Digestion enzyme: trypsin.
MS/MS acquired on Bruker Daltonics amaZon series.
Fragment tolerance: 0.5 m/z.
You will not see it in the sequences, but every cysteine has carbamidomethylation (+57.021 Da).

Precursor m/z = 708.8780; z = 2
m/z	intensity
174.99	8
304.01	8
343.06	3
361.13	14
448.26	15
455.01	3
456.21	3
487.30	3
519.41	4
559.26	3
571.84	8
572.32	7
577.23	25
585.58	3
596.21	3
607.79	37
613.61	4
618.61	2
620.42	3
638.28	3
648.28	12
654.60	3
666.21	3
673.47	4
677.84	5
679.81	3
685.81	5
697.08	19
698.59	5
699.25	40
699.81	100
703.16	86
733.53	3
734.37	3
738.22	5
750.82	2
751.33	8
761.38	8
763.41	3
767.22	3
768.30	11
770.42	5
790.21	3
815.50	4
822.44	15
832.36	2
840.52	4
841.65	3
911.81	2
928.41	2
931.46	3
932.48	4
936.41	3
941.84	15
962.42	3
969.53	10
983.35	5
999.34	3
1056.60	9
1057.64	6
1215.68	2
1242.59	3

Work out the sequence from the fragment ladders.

Precursor record: m/z 708.8780 | charge 2+ | neutral mass 1415.741 Da.

y series, reading in from the C-terminus, initial value water plus a proton (19.018):
y2 304.01: +284.99 = a gap that fits E + R, or V + W (order open)
y3 361.13: +57.12 = G
y4 448.26: +87.13 = S
y5 577.23: +128.97 = E
y6 648.28: +71.05 = A
y7 761.38: +113.10 = L/I
y8 832.36: +70.98 = A
y9 931.46: +99.10 = V
Spacing between the final y ion and MH+: 485.29 = a gap of unknown composition

The b ladder begins at 1.007 (a proton) and is read from the N-terminus:
b? 840.52: +839.51 = a gap of unknown composition
b? 969.53: +129.01 = E
b? 1056.60: +87.07 = S
b? 1242.59: +185.99 = a gap that fits W, or A + D, or E + G, or S + V (order open)
Last b ion to MH+ minus water: 156.15 = R

Across the two ladders, b 1242.59 to the complement of y 304.01: 128.84 = E

That gives [485.29]VALAESGER; these steps do not settle the rest. Leu and Ile weigh the same, so both are written L.

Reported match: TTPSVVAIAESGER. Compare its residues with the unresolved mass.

- TTPSV: calculated 485.249, observed 485.29
Total: 1415.726 Da calculated, 1415.741 Da from the precursor.

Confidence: near certain, 99%
Annotation:
y2: 304.01
y3: 361.13
y4: 448.26
y5: 577.23
y12^2: 607.79
b7-18: 638.28
y6: 648.28
prec-18^2: 699.81
b8-18: 751.33
y7: 761.38
b9-18: 822.44
y8: 832.36
b9: 840.52
b9 isotope: 841.65
y9: 931.46
b10: 969.53
b11: 1056.60
b11 isotope: 1057.64
b13: 1242.59